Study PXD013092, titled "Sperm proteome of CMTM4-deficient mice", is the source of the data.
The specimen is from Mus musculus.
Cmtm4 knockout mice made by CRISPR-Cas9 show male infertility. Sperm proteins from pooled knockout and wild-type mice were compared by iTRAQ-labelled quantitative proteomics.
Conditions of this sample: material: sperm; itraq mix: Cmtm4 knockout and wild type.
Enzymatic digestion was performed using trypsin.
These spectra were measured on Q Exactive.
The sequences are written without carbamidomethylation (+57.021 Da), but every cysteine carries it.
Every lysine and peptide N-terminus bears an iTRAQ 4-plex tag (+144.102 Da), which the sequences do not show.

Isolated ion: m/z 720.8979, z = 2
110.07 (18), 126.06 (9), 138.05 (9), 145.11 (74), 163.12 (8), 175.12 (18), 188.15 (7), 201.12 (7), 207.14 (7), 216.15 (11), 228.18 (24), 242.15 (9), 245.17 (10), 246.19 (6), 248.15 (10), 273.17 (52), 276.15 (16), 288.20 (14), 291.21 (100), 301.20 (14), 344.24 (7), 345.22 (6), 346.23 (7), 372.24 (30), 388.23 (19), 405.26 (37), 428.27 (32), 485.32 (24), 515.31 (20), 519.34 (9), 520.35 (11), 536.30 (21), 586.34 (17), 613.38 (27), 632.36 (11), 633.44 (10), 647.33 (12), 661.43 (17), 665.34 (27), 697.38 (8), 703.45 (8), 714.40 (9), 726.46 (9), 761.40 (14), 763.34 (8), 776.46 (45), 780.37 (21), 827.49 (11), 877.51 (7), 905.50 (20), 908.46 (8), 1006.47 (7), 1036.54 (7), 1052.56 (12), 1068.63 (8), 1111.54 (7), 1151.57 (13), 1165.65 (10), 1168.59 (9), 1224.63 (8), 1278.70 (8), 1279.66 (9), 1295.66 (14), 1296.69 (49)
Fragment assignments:
tag ion 145.11
a1 248.15
b1 276.15
y1 291.21
y2-NH3 388.23
y2 405.26
y3 536.30
a3 633.44
y4-H2O 647.33
b3 661.43
y4 665.34
y5-NH3 763.34
b4 776.46
y5 780.37
a5 877.51
b5 905.50
b6 1036.54
y6 1052.56
y7 1165.65
Matches:
1. MLKDEMNK, 99%
PTMs: only the fixed ones
Elemental formula: C53[13C]9H109N14[15N]3O17S2
Mass error: -2.0 ppm
Matched intensity: 43%
Bond coverage: 7 of 7
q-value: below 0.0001
Taxon: Mus musculus
Measured neutral mass: 1439.781 Da
Residues the ladder does not order: none